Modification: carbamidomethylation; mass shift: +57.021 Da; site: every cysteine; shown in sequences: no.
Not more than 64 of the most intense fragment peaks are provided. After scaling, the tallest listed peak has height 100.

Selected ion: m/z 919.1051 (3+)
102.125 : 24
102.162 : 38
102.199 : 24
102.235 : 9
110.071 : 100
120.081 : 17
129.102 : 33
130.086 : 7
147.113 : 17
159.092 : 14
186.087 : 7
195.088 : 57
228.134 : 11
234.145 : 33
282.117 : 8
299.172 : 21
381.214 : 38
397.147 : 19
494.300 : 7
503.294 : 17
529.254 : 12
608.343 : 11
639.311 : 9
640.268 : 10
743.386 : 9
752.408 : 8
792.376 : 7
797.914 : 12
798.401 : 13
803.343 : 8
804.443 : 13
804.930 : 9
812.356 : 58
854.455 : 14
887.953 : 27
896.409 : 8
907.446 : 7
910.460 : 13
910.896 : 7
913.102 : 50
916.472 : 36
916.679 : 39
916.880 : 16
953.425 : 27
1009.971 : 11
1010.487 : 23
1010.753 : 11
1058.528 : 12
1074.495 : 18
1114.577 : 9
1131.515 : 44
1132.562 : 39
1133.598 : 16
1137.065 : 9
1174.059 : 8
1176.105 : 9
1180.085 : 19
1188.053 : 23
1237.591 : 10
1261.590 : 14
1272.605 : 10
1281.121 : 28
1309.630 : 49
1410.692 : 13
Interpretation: HGSDSGVYDTEGRYVPANIENIFSK [very strong]
PTMs: none
Formula: C120H179N33O42
Monoisotopic mass: 2754.2885 Da
Precursor mass error: +1.8 ppm
Share of listed intensity explained: 64%
Backbone bonds with an ion: 16 of 24
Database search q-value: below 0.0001
Marked peaks:
- 147.11: y1
- 234.15: y2
- 381.21: y3
- 494.30: y4
- 608.34: y5
- 804.44: y14 2+
- 1058.53: y18 2+
- 1180.09: y21 2+
- 1237.59: y22 2+
- 1281.12: y23 2+
- 1309.63: y24 2+
- 195.09: b2
- 282.12: b3
- 397.15: b4
- 640.27: b7
- 803.34: b8
- 812.36: b15 2+
- 896.41: b17 2+
- 953.43: b18 2+
- 1009.97: b19 2+
- 1074.50: b20 2+
- 1131.52: b21 2+
- 1188.05: b22 2+
- 1261.59: b23 2+
- 129.10: y1-H2O
- 130.09: y1-NH3
- 1114.58: y10-H2O
- 910.46: y16-H2O 2+
- 1272.61: y23-NH3 2+
- 913.10: parent-H2O 3+
- 186.09: int. AN
- 228.13: int. NI
- 299.17: int. ANI
- 639.31: int. PANIEN
- 110.07: imm. H
- 120.08: imm. F

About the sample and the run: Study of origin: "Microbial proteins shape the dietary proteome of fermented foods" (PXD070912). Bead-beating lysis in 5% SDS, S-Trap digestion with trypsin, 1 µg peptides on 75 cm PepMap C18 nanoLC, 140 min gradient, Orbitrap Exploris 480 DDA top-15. Recorded for this sample: material: tempeh; extract: SDS lysate, S-Trap tryptic peptides. The protease here was trypsin. Instrument: Orbitrap Exploris 480, HCD.